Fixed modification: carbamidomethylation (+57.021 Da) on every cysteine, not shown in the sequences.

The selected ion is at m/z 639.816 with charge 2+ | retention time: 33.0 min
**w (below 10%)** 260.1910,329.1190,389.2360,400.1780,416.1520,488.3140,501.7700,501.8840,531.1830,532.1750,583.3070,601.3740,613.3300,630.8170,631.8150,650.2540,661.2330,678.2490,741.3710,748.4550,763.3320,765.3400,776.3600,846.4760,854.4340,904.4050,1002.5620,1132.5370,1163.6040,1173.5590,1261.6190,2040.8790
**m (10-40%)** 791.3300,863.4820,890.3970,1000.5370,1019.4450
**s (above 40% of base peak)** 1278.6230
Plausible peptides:
#1 DYHDFLVELK (99%)
Modified residues: none
Chemical formula: C60H87N13O18
Theoretical neutral mass: 1277.6292 Da
Matched intensity: 86%
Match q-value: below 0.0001
Protein: MGS-like domain-containing protein (PDIGIT_LOCUS3977, A0A9W4U7X1)
Residues: 150-159
Organism: Periconia digitata
Measured neutral mass: 1277.617 Da
Stretches of unproven order: none
Fragment ions:
260.1910 → y(2)
389.2360 → y(3)
416.1520 → b(3)
488.3140 → y(4)
531.1830 → b(4)
630.8170 → precursor-18^2+
650.2540 → a(5)
678.2490 → b(5)
748.4550 → y(6)
763.3320 → a(6)
791.3300 → b(6)
863.4820 → y(7)
890.3970 → b(7)
1000.5370 → y(8)
1019.4450 → b(8)
1132.5370 → b(9)
1163.6040 → y(9)
1278.6230 → precursor

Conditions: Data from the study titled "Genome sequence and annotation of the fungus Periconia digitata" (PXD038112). Sample from Periconia digitata. Sample details: strain: Y3 (CNCM I-4278); material: mycelium. Proteolytic enzyme: trypsin. Acquired on timsTOF Pro.